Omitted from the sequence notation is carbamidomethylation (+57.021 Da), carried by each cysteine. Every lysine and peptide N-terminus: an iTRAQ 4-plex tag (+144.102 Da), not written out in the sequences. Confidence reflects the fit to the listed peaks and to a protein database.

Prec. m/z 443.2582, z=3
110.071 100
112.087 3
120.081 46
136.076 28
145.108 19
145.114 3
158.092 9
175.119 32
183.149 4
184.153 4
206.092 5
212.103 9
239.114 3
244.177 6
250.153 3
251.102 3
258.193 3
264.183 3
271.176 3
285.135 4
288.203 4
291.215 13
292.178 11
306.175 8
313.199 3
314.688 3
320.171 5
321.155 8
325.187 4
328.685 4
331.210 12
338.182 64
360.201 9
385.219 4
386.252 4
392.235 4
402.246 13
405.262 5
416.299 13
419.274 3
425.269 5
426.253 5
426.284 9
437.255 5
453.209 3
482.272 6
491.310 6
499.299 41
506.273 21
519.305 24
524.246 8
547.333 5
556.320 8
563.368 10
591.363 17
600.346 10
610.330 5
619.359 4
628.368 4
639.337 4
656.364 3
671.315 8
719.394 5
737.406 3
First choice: VSLFHTPNLR
Probability correct: 0.99
Modified residues: only the fixed ones; Molecular formula: C58[13C]3H98N17[15N]O15; Error: -0.2 ppm; Share of listed intensity explained: 58%; Cleavages seen: 8 of 9; Organism: Mus musculus
Interpreted peaks: 175.119: y1, 288.203: y2, 402.246: y3, 499.299: y4, 250.153: y4²⁺, 600.346: y5, 737.406: y6, 244.177: b1, 331.210: b2, 591.363: b4, 158.092: y1-NH3, 271.176: y2-NH3, 385.219: y3-NH3, 482.272: y4-NH3, 719.394: y6-H2O, 360.201: y6-H2O²⁺, 313.199: b2-H2O, 426.284: b3-H2O, 416.299: a3, 563.368: a4, 437.255: precursor-H2O³⁺, 212.103: internal-PN, 239.114: internal-HT, 285.135: internal-FH, 325.187: internal-PNL, 110.071: imm. H, 112.087: imm. R-NH3, 120.081: imm. F, 145.108: whole tag

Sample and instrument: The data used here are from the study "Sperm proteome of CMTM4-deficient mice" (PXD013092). The sample was taken from Mus musculus. Experimental condition: material: sperm; itraq mix: Cmtm4 knockout and wild type. The peptides result from digestion with trypsin. Analysis was carried out on Q Exactive.